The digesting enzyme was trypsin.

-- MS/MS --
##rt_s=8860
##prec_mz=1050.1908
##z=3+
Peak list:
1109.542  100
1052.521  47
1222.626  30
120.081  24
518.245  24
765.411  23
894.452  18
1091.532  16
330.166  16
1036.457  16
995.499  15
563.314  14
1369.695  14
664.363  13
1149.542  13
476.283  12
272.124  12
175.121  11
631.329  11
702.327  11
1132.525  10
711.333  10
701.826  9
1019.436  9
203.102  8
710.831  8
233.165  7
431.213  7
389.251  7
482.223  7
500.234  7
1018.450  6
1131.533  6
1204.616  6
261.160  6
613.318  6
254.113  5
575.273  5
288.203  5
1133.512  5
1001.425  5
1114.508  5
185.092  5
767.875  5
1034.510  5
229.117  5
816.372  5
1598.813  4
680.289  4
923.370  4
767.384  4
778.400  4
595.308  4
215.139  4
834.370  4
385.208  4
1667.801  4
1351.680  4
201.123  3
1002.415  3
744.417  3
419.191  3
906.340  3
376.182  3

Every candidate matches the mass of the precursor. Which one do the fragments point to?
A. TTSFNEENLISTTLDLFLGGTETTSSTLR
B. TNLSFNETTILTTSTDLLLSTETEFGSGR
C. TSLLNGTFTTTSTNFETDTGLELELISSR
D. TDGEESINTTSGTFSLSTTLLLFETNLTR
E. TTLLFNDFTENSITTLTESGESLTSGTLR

Option A. Count the b and y ions that match: 18 for A, 1 for B, 1 for C, 2 for D and 4 for E.

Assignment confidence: very high, 99%
Ion assignments: y1 = 175.121; y2 = 288.203; y3 = 389.251; y4 = 476.283; y5 = 563.314; y6 = 664.363; y7 = 765.411; y8 = 894.452; y9 = 995.499; y10 = 1052.521; y11 = 1109.542; y12 = 1222.626; y13 = 1369.695; b2 = 203.102; b6 = 680.289; b8 = 923.370; b9 = 1036.457; b10 = 1149.542; y10-H2O = 1034.510; y11-H2O = 1091.532; y12-H2O = 1204.616; y13-H2O = 1351.680; b2-H2O = 185.092; b3-H2O = 272.124; b4-H2O = 419.191; b8-NH3 = 906.340; b9-H2O = 1018.450; b9-NH3 = 1019.436; b10-H2O = 1131.533; b10-NH3 = 1132.525; IS internal = 201.123; TL internal = 215.139; LD internal = 229.117; LF-CO internal = 233.165; LF internal = 261.160; TLD internal = 330.166; TTLD internal = 431.213; immonium F = 120.081